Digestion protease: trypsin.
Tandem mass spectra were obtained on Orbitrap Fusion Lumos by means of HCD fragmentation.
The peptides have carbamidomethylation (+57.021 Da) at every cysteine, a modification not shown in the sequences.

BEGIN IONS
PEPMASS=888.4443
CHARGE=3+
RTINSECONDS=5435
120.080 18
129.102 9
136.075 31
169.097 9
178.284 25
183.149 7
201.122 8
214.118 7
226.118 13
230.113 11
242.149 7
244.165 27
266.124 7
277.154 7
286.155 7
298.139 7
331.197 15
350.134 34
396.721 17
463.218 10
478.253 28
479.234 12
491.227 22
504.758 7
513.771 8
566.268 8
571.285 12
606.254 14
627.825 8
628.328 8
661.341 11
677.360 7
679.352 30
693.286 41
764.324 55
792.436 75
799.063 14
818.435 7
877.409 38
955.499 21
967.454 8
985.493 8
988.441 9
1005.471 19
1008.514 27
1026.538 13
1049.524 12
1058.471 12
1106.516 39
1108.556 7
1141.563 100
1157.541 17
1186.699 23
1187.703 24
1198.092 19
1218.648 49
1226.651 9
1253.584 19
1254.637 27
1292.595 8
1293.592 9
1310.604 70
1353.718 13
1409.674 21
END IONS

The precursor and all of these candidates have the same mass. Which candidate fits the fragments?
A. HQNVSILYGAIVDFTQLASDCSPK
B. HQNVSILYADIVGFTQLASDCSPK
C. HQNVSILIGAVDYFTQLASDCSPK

The answer is B, HQNVSILYADIVGFTQLASDCSPK. Matched b and y ion counts: 19 for A, 29 for B and 17 for C.

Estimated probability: 99%
Peak identities:
120.080 → imm(F)
129.102 → y1-H2O+
136.075 → imm(Y)
201.122 → internal SI
214.118 → internal NV
230.113 → internal TQ
242.149 → internal QL
244.165 → y2+
266.124 → b2+
277.154 → internal LY
331.197 → y3+
350.134 → internal YAD
396.721 → b7++
463.218 → internal LYAD
478.253 → b8++
479.234 → b4+
491.227 → y4+
513.771 → b9++
566.268 → b5+
571.285 → b10++
606.254 → y5+
627.825 → b11++
628.328 → b11++ isotope
661.341 → b6-H2O+
677.360 → b12++
679.352 → b6+
693.286 → y6+
764.324 → y7+
792.436 → b7+
877.409 → y8+
955.499 → b8+
988.441 → y9-NH3+
1005.471 → y9+
1026.538 → b9+
1049.524 → y19++
1106.516 → y10+
1141.563 → b10+
1226.651 → a11+
1253.584 → y11+
1254.637 → b11+
1292.595 → y12-H2O+
1293.592 → y12-H2O+ isotope
1310.604 → y12+
1353.718 → b12+
1409.674 → y13+